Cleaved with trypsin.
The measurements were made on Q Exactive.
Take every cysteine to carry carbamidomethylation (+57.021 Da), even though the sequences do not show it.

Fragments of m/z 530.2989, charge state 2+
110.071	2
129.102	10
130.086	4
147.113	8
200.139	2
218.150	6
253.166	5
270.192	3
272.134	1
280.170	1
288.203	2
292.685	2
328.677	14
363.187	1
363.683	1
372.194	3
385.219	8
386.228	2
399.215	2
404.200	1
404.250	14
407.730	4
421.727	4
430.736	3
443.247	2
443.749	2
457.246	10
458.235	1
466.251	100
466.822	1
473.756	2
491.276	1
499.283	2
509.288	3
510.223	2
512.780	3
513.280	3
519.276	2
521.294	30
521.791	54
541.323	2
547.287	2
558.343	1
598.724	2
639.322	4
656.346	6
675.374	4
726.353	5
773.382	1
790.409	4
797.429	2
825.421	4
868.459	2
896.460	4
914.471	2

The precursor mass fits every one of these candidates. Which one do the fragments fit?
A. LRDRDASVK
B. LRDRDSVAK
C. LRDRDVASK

Best fit: B

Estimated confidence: 99%
Assigned peaks:
y1+ 147.11
y2+ 218.15
y4+ 404.25
y5+ 519.28
y6+ 675.37
y7+ 790.41
y8++ 473.76
b2+ 270.19
b3+ 385.22
b4+ 541.32
b5+ 656.35
b5++ 328.68
b6++ 372.19
b7++ 421.73
b8++ 457.25
y1-H2O+ 129.10
y1-NH3+ 130.09
y2-H2O+ 200.14
y7-NH3+ 773.38
b2-NH3+ 253.17
b5-NH3+ 639.32
b6-NH3+ 726.35
b6-H2O++ 363.19
b6-NH3++ 363.68
b7-NH3+ 825.42
b8-NH3+ 896.46
parent-H2O++ 521.29
internal RD 272.13
internal RDSV 458.24